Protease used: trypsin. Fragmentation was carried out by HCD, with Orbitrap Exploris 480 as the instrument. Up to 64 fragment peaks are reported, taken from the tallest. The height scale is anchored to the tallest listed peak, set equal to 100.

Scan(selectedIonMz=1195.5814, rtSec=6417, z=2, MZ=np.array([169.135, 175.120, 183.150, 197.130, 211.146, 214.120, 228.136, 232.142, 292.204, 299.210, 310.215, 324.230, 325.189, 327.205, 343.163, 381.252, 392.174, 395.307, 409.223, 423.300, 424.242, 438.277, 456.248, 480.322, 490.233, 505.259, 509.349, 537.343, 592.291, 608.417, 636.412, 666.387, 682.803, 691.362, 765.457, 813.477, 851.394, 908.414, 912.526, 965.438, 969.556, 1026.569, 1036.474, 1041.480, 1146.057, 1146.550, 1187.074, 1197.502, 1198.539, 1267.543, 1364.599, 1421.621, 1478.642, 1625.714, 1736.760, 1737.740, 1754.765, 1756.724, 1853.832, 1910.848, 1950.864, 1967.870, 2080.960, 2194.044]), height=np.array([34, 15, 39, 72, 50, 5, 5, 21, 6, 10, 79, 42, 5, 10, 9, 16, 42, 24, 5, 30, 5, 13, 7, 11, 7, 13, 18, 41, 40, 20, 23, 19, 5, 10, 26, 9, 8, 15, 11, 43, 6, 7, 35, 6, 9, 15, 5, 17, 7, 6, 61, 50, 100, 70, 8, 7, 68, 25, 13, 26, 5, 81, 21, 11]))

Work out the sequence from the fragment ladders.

The precursor's neutral mass is 2389.148 Da, given m/z 1195.5814 and charge 2+.

From a start of water plus a proton (19.018), the y ions read from the C-terminal end:
y1 175.120: +156.102 = R
y2 232.142: +57.022 = G
y3 392.174: +160.032 = C(+57.02)
y4 505.259: +113.085 = L/I
y5 592.291: +87.032 = S
y6 691.362: +99.071 = V
y7 851.394: +160.032 = C(+57.02)
y8 908.414: +57.020 = G
y9 965.438: +57.024 = G
y10 1036.474: +71.036 = A
y12 1267.543: +231.069 = a gap consistent with A + C(+57.02)
y13 1364.599: +97.056 = P
y14 1421.621: +57.022 = G
y15 1478.642: +57.021 = G
y16 1625.714: +147.072 = F
y17 1754.765: +129.051 = E
y18 1853.832: +99.067 = V
y19 1910.848: +57.016 = G
y20 1967.870: +57.022 = G
y21 2080.960: +113.090 = L/I
y22 2194.044: +113.084 = L/I
Difference between MH+ and the last y ion: 196.11 = a gap consistent with P + V

The b series is read from the N-terminus and starts from a proton (1.007):
b2 197.130: +196.123 = a gap consistent with P + V
b3 310.215: +113.085 = L/I
b4 423.300: +113.085 = L/I
b5 480.322: +57.022 = G
b6 537.343: +57.021 = G
b7 636.412: +99.069 = V
b8 765.457: +129.045 = E
b9 912.526: +147.069 = F
b10 969.556: +57.030 = G
b11 1026.569: +57.013 = G

Reading, N- to C-terminus: [196.123]LLGGVEFGGP[231.069]AGGC(cam)VSLC(cam)GR (unresolved stretches are given as masses). Mass does not tell L from I, so L stands for either.

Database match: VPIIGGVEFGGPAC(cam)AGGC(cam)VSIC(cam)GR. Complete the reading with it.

The gap of 196.123 is VP, calculated 196.121.
The gap of 231.069 is AC(cam), calculated 231.068.
Its calculated mass is 2389.134 Da, and the precursor gives 2389.148.

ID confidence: 99%
Annotated peaks: 169.135: a2, 175.120: y1, 183.150: int PI-28, 197.130: b2, 211.146: int PI, 214.120: int GGV, 228.136: int IGG, 232.142: y2, 292.204: b3-18, 310.215: b3, 324.230: int PII, 327.205: int IGGV, 343.163: int GGVE, 381.252: int PIIG, 392.174: y3, 395.307: a4, 423.300: b4, 438.277: int PIIGG, 480.322: b5, 505.259: y4, 509.349: a6, 537.343: b6, 592.291: y5, 608.417: a7, 636.412: b7, 682.803: y13(2+), 691.362: y6, 765.457: b8, 851.394: y7, 908.414: y8, 912.526: b9, 965.438: y9, 969.556: b10, 1026.569: b11, 1036.474: y10, 1146.057: y23(2+), 1146.550: y23(2+) isotope, 1187.074: precursor-17(2+), 1267.543: y12, 1364.599: y13, 1421.621: y14, 1478.642: y15, 1625.714: y16, 1737.740: y17-17, 1754.765: y17, 1853.832: y18, 1910.848: y19, 1967.870: y20, 2080.960: y21, 2194.044: y22